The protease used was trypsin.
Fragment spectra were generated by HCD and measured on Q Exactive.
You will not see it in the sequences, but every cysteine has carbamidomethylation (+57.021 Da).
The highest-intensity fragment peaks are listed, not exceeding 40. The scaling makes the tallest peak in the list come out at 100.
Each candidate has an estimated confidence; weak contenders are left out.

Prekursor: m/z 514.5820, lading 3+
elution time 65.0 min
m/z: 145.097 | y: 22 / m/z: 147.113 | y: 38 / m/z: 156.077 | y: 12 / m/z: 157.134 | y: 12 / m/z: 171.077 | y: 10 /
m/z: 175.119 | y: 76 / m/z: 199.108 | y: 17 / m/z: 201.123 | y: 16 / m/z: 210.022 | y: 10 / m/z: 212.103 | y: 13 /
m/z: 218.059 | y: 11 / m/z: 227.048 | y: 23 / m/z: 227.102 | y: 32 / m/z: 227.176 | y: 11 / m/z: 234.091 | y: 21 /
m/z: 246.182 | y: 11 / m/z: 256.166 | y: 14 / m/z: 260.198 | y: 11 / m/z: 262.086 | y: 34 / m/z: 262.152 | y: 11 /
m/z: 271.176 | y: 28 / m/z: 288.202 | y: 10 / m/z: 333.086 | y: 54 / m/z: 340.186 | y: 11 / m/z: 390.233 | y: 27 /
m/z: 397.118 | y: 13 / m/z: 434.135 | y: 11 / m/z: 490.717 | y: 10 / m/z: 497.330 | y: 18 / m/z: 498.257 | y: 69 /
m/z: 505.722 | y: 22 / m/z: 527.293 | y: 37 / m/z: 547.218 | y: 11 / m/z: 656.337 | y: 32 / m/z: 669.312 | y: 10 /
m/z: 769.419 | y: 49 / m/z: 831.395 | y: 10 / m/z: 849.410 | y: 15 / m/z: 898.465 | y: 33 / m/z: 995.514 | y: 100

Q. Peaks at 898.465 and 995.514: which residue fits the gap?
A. A gap of 97.049 fits proline (P), residue mass 97.053.

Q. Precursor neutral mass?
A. (m/z − 1.00728) × 3 = 1540.724 Da.

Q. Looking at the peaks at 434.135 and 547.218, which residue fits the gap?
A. It works out to 113.083, which fits leucine or isoleucine (L/I) (residue mass 113.084).

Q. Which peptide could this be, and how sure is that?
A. TCGDLPELEHGSVK
Posterior probability: 0.99

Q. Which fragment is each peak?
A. 147.113 (y1+), 199.108 (internal-PE-CO), 218.059 (internal-CG), 227.102 (internal-PE), 234.091 (a2+), 246.182 (y2+), 262.086 (b2+), 333.086 (internal-CGD), 340.186 (internal-LPE), 390.233 (y4+), 434.135 (b4+), 498.257 (y9++), 527.293 (y5+), 547.218 (b5+), 656.337 (y6+), 769.419 (y7+), 898.465 (y8+), 995.514 (y9+)

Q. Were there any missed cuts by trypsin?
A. No missed sites.